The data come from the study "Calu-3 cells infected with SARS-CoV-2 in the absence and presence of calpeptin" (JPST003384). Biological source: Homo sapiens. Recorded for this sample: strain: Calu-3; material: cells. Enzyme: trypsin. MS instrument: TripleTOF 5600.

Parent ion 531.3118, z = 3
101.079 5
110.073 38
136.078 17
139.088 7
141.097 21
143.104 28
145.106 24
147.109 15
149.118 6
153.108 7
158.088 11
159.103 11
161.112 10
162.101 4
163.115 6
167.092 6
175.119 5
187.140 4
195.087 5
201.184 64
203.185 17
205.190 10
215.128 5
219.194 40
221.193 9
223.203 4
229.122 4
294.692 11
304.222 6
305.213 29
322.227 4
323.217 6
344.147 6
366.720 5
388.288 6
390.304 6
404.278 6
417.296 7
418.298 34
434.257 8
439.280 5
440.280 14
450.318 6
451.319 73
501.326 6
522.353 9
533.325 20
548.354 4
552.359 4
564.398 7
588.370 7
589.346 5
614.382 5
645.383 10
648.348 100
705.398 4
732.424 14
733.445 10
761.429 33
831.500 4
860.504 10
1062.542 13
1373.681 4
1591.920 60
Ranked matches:
1) (itraq8)-IDDIVSGHK(itraq8)	99%
Chemical formula: C56[13C]14H118N18[15N]2O21; Calculated mass: 1590.9191 Da; Mass error: -3.5 ppm; Intensity explained: 49%; Backbone bonds with an ion: 7 of 8; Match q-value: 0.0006; Protein: T-complex protein 1 subunit gamma (CCT3, P49368); Residues: 519-527; Species: Homo sapiens; Measured neutral mass: 1590.914 Da; Residues whose order the peaks leave open: S6-G7
Fragment annotation:
110.07 → immonium H
294.69 → y2++
305.21 → whole tag
344.15 → DDI internal
366.72 → y4++
390.30 → a1
418.30 → b1
451.32 → y1
533.33 → b2
588.37 → y2
648.35 → b3
732.42 → y4
733.45 → a4
761.43 → b4
831.50 → y5
860.50 → b5
1591.92 → precursor